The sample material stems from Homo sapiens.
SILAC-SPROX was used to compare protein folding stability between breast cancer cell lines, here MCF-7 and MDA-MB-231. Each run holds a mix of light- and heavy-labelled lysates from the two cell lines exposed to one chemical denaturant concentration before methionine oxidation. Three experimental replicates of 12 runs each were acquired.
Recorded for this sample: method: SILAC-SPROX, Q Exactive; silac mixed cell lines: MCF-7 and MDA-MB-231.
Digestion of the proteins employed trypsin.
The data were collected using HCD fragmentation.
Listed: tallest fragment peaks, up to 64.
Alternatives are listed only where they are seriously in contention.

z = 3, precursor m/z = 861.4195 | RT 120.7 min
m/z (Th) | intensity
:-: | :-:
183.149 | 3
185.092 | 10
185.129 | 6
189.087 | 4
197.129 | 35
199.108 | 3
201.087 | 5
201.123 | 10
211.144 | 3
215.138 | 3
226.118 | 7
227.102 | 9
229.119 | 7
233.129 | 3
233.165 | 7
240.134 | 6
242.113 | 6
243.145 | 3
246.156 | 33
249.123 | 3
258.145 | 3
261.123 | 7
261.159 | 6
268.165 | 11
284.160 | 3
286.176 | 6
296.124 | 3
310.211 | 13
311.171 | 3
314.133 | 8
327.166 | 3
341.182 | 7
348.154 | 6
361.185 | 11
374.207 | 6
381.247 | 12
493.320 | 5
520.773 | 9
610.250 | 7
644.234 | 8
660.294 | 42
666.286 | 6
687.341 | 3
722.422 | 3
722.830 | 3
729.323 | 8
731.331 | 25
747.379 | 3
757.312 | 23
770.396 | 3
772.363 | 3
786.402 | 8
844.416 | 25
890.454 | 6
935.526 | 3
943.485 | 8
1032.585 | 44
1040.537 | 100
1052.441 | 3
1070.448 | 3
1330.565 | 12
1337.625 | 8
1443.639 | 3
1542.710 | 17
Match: FN(+0.98)DEHIPESPYLVPVIAPSDDAR
Confidence: very strong, 99%
Modified residues: deamidation on N2
Calculated monoisotopic mass: 2581.2336 Da
Precursor error: +1.2 ppm
Share of listed intensity explained: 69%
Bonds covered: 12 of 22
Protein: Filamin-B (FLNB, O75369)
Protein positions: 2266-2288
Protein's organism: Homo sapiens
Observed mass: 2581.237 Da
Residues whose order the peaks leave open: F1-H5, P7-S9, P10-Y11, P18-D20, A22-R23
Annotation:
  183.149 IP-CO internal
  185.092 SP internal
  185.129 IA internal
  197.129 VP internal
  199.108 PE-CO internal
  211.144 IP internal
  227.102 PE internal
  233.129 PY-CO internal
  246.156 y2
  261.123 PY internal
  296.124 PES-H2O internal
  310.211 LVP internal
  314.133 PES internal
  348.154 SPY internal
  361.185 y3
  374.207 PYL internal
  381.247 PVIA internal
  520.773 y10^2
  644.234 b5
  660.294 y6
  729.323 a6
  731.331 y7
  757.312 b6
  844.416 y8
  943.485 y9
  1040.537 y10
  1052.441 b9-H2O
  1070.448 b9
  1330.565 b11
  1443.639 b12
  1542.710 b13